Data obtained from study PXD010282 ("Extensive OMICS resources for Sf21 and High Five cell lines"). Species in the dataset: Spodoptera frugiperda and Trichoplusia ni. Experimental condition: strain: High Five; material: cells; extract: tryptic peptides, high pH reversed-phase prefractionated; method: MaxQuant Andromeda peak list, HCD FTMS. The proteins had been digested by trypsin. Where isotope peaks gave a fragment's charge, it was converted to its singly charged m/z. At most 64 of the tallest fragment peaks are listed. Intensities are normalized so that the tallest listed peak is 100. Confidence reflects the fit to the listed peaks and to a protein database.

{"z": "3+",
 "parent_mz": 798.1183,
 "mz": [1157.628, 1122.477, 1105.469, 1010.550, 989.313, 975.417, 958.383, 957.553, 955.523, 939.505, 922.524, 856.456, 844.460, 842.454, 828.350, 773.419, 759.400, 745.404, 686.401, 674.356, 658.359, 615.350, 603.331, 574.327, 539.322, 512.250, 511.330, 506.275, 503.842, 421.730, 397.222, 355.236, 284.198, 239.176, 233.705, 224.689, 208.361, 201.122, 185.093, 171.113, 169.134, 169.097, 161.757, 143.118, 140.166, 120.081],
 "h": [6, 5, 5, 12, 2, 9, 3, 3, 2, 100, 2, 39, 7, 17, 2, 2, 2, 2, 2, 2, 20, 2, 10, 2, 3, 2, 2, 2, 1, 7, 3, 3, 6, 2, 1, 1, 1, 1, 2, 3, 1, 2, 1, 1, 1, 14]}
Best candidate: AVLAAASPYLLQALAPPAAPPAYR (very high)
Formula: C113H178N28O29; Theoretical neutral mass: 2391.3315 Da; Share of listed intensity explained: 57%; Bond coverage: 12 of 23; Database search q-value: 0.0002; Neutral mass: 2391.333 Da; Stretches of unproven order: A1-V2, A5-Y9, L11-L14, P21-R24
Ions assigned: a2+ (143.118) | int AP (169.097) | b2+ (171.113) | int SP (185.093) | b3+ (284.198) | b4+ (355.236) | y8++ (421.730) | y4+ (506.275) | y5+ (603.331) | int PYLLQ (615.350) | y6+ (674.356) | y7+ (745.404) | y8+ (842.454) | b9+ (844.460) | y9+ (939.505) | b10+ (957.553) | y10+ (1010.550)